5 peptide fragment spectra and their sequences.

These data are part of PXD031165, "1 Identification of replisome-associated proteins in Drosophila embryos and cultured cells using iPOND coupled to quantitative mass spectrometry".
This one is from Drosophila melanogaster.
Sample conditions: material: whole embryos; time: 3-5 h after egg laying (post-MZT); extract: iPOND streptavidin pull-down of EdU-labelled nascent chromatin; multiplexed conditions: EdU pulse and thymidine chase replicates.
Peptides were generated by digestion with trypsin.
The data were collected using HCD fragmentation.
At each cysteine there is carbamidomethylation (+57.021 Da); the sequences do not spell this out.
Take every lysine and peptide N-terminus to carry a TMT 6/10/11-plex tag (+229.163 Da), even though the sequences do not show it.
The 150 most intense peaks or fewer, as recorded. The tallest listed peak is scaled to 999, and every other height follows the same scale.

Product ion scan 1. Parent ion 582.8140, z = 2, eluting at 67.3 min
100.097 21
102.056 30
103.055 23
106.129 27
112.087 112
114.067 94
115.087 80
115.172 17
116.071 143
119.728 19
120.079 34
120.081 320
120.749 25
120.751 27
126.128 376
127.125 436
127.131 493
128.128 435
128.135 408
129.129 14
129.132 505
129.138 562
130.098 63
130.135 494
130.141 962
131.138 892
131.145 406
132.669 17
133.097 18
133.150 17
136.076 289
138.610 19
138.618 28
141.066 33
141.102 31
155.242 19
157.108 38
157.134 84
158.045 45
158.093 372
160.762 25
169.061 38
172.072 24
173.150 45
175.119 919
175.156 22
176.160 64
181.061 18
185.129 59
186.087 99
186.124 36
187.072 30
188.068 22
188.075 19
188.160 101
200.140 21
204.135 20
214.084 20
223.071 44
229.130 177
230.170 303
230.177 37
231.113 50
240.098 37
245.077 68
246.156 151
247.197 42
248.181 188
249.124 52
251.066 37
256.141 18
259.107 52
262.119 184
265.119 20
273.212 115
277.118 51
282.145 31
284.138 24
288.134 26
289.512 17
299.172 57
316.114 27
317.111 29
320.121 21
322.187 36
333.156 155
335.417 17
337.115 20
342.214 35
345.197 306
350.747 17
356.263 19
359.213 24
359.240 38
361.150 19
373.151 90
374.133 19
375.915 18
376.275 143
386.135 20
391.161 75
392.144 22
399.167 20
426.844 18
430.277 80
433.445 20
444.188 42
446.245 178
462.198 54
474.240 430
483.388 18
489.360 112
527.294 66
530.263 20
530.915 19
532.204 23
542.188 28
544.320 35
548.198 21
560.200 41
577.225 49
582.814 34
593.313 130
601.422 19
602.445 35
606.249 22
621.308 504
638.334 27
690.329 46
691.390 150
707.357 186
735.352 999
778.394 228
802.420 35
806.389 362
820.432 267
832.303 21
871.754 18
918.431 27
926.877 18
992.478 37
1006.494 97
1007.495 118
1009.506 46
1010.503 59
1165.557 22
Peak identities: 735.352 = b4, 130.141 = tag reporter, 175.119 = y1, 131.138 = tag reporter, 129.138 = tag reporter, 129.132 = tag reporter, 621.308 = b3, 130.135 = tag reporter, 127.131 = tag reporter, 127.125 = tag reporter, 128.128 = tag reporter, 474.240 = b2, 128.135 = tag reporter, 131.145 = tag reporter, 126.128 = tag reporter, 158.093 = y1-NH3, 806.389 = b5, 120.081 = immonium F, 345.197 = b1, 230.170 = whole tag, 820.432 = y7, 778.394 = a5, 707.357 = a4, 262.119 = int FN, 446.245 = a2, 229.130 = y2-NH3, 333.156 = int FNA, 246.156 = y2, 691.390 = y6, 593.313 = a3, 112.087 = immonium R-NH3, 186.087 = int NA, 373.151 = int EFN-H2O, 157.134 = int AI-CO, 430.277 = y4, 391.161 = int EFN, 527.294 = y5-NH3, 185.129 = int AI, 299.172 = int NAI, 462.198 = int EFNA, 259.107 = int EF-H2O, 249.124 = int EF-CO, 277.118 = int EF, 157.108 = y1-H2O, 359.240 = y3, 802.420 = y7-H2O, 544.320 = y5, 342.214 = y3-NH3, 582.814 = precursor²⁺, 102.056 = immonium E, 129.129 = tag reporter
Putative IDs:
1) DEFNAIAR - 99%
Share of listed intensity explained: 78%
From protein: Ubiquitin-conjugating enzyme E2 G2 (Ubc7, Q9VXE8)

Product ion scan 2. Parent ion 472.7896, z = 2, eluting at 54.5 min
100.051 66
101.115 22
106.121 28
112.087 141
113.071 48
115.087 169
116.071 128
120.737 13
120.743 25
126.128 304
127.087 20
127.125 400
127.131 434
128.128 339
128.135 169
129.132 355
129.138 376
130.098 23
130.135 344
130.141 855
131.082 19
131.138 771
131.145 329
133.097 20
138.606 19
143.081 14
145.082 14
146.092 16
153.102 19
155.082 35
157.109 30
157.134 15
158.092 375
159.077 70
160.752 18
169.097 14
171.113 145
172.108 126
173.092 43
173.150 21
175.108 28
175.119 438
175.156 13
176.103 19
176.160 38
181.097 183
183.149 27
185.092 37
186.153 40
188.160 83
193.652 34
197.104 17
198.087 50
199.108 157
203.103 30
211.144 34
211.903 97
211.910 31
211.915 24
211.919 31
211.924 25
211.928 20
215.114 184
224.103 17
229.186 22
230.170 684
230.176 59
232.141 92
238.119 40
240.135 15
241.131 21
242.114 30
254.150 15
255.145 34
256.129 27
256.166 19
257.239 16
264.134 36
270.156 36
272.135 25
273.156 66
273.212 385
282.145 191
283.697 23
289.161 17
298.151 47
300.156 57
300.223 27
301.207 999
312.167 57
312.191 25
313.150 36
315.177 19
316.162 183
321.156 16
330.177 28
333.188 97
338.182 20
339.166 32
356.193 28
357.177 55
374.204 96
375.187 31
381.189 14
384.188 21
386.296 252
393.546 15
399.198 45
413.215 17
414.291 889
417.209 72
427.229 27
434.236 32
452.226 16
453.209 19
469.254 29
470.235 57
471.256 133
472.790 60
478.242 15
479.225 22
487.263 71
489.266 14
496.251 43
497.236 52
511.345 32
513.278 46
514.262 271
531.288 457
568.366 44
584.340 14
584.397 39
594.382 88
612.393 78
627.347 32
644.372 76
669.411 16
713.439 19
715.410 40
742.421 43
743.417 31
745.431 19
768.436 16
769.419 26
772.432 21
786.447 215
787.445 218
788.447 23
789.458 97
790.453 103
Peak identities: 301.207 = b1, 414.291 = b2, 130.141 = tag reporter, 131.138 = tag reporter, 230.170 = whole tag, 531.288 = y5, 175.119 = y1, 127.131 = tag reporter, 127.125 = tag reporter, 273.212 = a1, 129.138 = tag reporter, 158.092 = y1-NH3, 129.132 = tag reporter, 130.135 = tag reporter, 128.128 = tag reporter, 131.145 = tag reporter, 126.128 = tag reporter, 514.262 = y5-NH3, 386.296 = a2, 282.145 = int PTT-H2O, 215.114 = y2-NH3, 181.097 = int PT-H2O, 316.162 = y3-NH3, 128.135 = tag reporter, 199.108 = int PT, 171.113 = int PT-CO, 112.087 = immonium R-NH3, 333.188 = y3, 232.141 = y2, 594.382 = b4-H2O, 612.393 = b4, 644.372 = y6, 417.209 = y4-NH3, 159.077 = int TG, 472.790 = precursor²⁺, 300.156 = int PTT, 357.177 = int PTTG, 513.278 = y5-H2O, 584.397 = a4, 185.092 = int TT-H2O, 211.144 = int IP, 627.347 = y6-NH3, 434.236 = y4, 511.345 = b3, 157.109 = y1-H2O, 203.103 = int TT, 175.108 = int TT-CO, 183.149 = int IP-CO, 312.191 = int IPT, 713.439 = b5, 131.082 = int TG-CO, 315.177 = y3-H2O
Putative IDs:
1) AIPTTGR - 99%
Share of listed intensity explained: 75%
From protein: DNA replication licensing factor Mcm3 (Mcm3, Q9XYU1)

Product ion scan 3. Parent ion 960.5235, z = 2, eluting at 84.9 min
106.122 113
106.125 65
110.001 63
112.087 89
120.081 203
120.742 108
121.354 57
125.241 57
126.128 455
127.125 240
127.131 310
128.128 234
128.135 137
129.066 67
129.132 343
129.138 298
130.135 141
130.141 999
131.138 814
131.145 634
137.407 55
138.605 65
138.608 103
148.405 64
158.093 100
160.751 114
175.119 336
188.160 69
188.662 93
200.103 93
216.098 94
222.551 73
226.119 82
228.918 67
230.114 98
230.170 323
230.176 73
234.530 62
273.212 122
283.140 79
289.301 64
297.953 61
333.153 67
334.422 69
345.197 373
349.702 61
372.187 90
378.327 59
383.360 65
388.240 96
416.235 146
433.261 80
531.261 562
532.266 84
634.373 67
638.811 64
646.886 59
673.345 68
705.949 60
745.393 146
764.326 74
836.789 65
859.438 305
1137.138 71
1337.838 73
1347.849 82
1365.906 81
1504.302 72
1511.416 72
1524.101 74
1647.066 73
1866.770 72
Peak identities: 130.141 = tag reporter, 131.138 = tag reporter, 131.145 = tag reporter, 531.261 = b3, 126.128 = tag reporter, 345.197 = b1, 129.132 = tag reporter, 175.119 = y1, 230.170 = whole tag, 127.131 = tag reporter, 859.438 = b6, 129.138 = tag reporter, 127.125 = tag reporter, 128.128 = tag reporter, 120.081 = immonium F, 416.235 = b2, 745.393 = b5, 130.135 = tag reporter, 128.135 = tag reporter, 158.093 = y1-NH3, 388.240 = a2, 372.187 = int AATQ, 112.087 = immonium R-NH3, 532.266 = b3 13C
Putative IDs:
1) DADLTNLAATQALFAR - 90%
Share of listed intensity explained: 68%
From protein: Probable GDP-L-fucose synthase (Gmer, Q9W1X8)

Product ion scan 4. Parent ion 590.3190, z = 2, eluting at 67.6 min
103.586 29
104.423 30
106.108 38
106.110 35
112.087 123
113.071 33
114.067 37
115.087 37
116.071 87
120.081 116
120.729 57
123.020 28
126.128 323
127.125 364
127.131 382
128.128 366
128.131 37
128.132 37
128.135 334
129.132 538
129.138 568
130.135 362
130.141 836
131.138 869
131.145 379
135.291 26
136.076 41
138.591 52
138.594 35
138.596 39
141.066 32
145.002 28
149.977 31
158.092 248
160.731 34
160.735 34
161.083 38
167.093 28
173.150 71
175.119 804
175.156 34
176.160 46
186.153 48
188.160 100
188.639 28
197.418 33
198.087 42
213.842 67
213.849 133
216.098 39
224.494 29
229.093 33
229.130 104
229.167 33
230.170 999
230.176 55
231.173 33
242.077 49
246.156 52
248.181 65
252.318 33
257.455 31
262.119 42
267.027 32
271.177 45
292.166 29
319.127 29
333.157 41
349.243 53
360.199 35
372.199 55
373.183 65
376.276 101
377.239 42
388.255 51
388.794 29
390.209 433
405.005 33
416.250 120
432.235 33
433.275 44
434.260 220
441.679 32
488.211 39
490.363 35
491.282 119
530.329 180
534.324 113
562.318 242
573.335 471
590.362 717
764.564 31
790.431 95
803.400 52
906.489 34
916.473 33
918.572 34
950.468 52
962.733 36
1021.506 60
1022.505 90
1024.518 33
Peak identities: 230.170 = whole tag, 131.138 = tag reporter, 130.141 = tag reporter, 175.119 = y1, 129.138 = tag reporter, 129.132 = tag reporter, 390.209 = y4, 127.131 = tag reporter, 131.145 = tag reporter, 128.128 = tag reporter, 127.125 = tag reporter, 130.135 = tag reporter, 128.135 = tag reporter, 126.128 = tag reporter, 158.092 = y1-NH3, 562.318 = b4, 434.260 = b2, 112.087 = immonium R-NH3, 416.250 = b2-H2O, 491.282 = b3, 120.081 = immonium F, 534.324 = a4, 229.130 = y2-NH3, 790.431 = b6, 373.183 = y4-NH3, 372.199 = y4-H2O, 349.243 = a1, 803.400 = y9, 246.156 = y2, 198.087 = int GSA-H2O, 377.239 = b1, 216.098 = int GSA, 488.211 = y5-NH3, 128.132 = tag reporter, 128.131 = tag reporter, 916.473 = b8-H2O, 231.173 = whole tag 13C
Putative IDs:
1) FGGALDGSAR - 99%
Share of listed intensity explained: 70%

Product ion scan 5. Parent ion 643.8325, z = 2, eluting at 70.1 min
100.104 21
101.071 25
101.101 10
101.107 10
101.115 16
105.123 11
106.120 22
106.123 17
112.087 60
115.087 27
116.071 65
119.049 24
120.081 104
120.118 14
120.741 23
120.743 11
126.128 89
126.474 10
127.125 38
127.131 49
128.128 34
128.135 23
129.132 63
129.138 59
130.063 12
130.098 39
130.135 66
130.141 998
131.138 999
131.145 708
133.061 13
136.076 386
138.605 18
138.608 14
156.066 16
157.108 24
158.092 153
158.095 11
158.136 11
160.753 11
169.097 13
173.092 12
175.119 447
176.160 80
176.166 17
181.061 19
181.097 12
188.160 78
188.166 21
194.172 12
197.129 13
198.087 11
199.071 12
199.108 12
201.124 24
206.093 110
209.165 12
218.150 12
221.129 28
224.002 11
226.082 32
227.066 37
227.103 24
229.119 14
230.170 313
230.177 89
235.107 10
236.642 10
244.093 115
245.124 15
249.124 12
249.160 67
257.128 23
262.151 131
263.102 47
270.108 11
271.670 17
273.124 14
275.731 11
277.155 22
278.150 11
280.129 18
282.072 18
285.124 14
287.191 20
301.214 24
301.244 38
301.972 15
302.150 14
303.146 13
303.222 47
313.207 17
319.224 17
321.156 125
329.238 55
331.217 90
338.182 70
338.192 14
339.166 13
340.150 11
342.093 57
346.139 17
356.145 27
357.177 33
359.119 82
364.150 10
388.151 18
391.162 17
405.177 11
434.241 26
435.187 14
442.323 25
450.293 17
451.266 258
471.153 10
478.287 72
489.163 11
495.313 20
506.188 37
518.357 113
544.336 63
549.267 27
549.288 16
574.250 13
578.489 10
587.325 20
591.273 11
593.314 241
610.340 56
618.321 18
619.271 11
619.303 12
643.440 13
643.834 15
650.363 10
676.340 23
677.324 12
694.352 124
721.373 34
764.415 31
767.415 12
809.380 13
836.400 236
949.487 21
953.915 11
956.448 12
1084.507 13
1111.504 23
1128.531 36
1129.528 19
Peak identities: 131.138 = tag reporter, 130.141 = tag reporter, 131.145 = tag reporter, 175.119 = y1, 136.076 = immonium Y, 230.170 = whole tag, 451.266 = y3, 593.314 = b3, 836.400 = b5, 158.092 = y1-NH3, 321.156 = y2-NH3, 694.352 = y5, 244.093 = int DQ, 120.081 = immonium F, 331.217 = b1, 126.128 = tag reporter, 359.119 = int DQD, 478.287 = b2, 338.182 = y2, 249.160 = int LY-CO, 130.135 = tag reporter, 129.132 = tag reporter, 112.087 = immonium R-NH3, 129.138 = tag reporter, 127.131 = tag reporter, 263.102 = int FD, 303.222 = a1, 127.125 = tag reporter, 506.188 = int FDQD, 128.128 = tag reporter, 721.373 = b4, 357.177 = int QDL, 549.267 = y4-NH3, 434.241 = y3-NH3, 101.071 = immonium Q, 157.108 = y1-H2O, 201.124 = int DL-CO, 128.135 = tag reporter, 676.340 = y5-H2O, 277.155 = int LY, 949.487 = b6, 391.162 = int FDQ, 450.293 = a2, 643.834 = precursor²⁺, 229.119 = int DL, 809.380 = y6, 339.166 = y5-NH3²⁺, 677.324 = y5-NH3, 956.448 = y7, 235.107 = int FD-CO
Putative IDs:
1) TFDQDLYR - 99%
Share of listed intensity explained: 74%
From protein: DNA replication licensing factor MCM4 (dpa, Q26454)